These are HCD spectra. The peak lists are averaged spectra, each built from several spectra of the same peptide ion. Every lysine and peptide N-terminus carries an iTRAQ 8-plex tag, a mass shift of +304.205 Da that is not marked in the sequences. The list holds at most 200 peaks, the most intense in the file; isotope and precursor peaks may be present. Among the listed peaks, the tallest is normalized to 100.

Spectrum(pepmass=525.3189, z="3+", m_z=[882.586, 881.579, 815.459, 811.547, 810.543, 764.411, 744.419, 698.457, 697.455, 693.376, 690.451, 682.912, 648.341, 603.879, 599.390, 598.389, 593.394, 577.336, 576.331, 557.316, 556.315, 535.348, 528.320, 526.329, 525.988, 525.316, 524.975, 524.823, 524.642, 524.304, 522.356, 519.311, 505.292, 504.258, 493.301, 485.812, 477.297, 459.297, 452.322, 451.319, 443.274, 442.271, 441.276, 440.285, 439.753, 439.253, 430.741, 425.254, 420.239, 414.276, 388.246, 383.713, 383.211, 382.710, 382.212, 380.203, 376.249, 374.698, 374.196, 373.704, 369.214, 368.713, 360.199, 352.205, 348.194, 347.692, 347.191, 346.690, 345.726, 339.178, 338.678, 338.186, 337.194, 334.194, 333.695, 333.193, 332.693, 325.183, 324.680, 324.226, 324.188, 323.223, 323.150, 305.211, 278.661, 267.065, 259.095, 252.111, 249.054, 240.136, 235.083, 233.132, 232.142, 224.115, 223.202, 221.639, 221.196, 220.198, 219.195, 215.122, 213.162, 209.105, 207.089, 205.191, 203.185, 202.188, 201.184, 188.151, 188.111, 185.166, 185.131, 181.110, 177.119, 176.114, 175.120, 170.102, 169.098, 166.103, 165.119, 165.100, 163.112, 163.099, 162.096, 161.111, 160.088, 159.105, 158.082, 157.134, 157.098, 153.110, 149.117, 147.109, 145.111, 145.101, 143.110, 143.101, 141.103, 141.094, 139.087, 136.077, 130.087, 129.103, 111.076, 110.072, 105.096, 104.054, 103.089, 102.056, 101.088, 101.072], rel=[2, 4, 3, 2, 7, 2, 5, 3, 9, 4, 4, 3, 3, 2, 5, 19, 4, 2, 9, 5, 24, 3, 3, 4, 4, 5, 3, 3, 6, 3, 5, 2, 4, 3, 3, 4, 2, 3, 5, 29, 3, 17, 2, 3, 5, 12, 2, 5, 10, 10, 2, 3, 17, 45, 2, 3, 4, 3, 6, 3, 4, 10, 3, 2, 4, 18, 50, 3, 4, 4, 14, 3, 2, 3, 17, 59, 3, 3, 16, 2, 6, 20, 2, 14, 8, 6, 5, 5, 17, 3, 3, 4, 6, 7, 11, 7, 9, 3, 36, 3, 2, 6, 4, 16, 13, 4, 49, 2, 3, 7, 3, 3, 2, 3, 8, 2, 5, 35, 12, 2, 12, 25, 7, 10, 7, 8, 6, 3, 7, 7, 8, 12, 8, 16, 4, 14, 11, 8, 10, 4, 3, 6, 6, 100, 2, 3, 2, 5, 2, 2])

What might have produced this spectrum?
HNHALVFK
Match probability: 0.99

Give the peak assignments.
y1 451.32
y2 598.39
y3 697.46
y4 810.54
y5 881.58
b1 442.27
b1++ 221.64
b2 556.32
b2++ 278.66
b3 693.38
b3++ 347.19
b4 764.41
b4++ 382.71
b5++ 439.25
b3-H2O++ 338.19
b3-NH3++ 338.68
b4-H2O++ 373.70
b4-NH3++ 374.20
b5-NH3++ 430.74
a1 414.28
a2 528.32
precursor-H2O+++ 519.31
precursor+++ 525.32
NHA internal 323.15
imm(H) 110.07
whole tag 305.21
imm(H) 13C 111.08
b3-NH3++ 13C 339.18
b3++ 13C 347.69
b3++ 13C2 348.19
b4-NH3++ 13C 374.70
b4++ 13C 383.21
b4++ 13C2 383.71
b5++ 13C 439.75
b1 13C 443.27
y1 13C 452.32
b2 13C 557.32
y2 13C 599.39
y3 13C 698.46
y4 13C 811.55
y5 13C 882.59

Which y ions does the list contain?
y1, y2, y3, y4 and y5.

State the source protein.
Exoribonuclease 2 (rnb, P30850), residues 352 to 359.

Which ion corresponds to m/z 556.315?
m/z 556.315 = b2; the first 2 residues (HN), charge 1+.

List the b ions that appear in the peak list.
b1, b2, b3, b4 and b5.